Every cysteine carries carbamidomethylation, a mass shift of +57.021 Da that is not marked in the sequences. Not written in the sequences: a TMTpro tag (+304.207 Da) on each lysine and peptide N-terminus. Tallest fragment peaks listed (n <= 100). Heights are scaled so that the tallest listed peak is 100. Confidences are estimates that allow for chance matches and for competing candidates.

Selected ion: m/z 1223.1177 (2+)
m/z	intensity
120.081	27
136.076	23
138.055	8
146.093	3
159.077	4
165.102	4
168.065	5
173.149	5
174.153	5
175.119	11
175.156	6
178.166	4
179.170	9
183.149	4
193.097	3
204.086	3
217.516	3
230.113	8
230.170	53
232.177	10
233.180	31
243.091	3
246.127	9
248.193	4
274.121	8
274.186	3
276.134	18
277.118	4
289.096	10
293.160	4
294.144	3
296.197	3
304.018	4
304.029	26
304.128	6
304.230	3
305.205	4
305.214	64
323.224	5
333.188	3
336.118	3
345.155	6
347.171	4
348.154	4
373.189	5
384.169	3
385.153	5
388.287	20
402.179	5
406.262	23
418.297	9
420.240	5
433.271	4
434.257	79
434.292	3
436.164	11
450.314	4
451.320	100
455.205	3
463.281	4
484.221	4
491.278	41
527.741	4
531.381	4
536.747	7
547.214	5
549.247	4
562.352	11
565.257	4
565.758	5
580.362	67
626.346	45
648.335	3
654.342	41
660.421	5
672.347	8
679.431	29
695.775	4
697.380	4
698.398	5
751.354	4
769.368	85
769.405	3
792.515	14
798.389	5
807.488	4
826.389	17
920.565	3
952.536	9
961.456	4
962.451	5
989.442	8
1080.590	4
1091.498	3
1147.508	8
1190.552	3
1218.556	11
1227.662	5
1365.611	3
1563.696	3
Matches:
1. EGYN[+0.9840]GYTGAFQCLVEK | 99%
Mods: deamidation on N4
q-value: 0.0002
Precursor neutral mass: 2444.221 Da
Matched peaks: 120.081 [F immonium] | 136.076 [Y immonium] | 159.077 [internal-TG] | 230.113 [internal-TGA] | 246.127 [internal-CL-CO] | 274.121 [internal-CL] | 276.134 [internal-FQ] | 289.096 [internal-QC] | 305.214 [intact tag] | 336.118 [internal-GYN[+0.9840]] | 347.171 [internal-AFQ] | 373.189 [internal-CLV] | 402.179 [internal-QCL] | 406.262 [a1] | 434.257 [b1] | 434.292 [y1-NH3] | 436.164 [internal-FQC] | 451.320 [y1] | 463.281 [a2] | 491.278 [b2] | 549.247 [internal-FQCL] | 562.352 [y2-H2O] | 580.362 [y2] | 626.346 [a3] | 654.342 [b3] | 679.431 [y3] | 751.354 [b4-H2O] | 769.368 [b4] | 792.515 [y4] | 798.389 [a5] | 826.389 [b5] | 952.536 [y5] | 1218.556 [b9] | 1227.662 [y7]

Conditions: Taxonomy: Rattus norvegicus. The digesting enzyme was trypsin. Instrument: Q Exactive HF, HCD.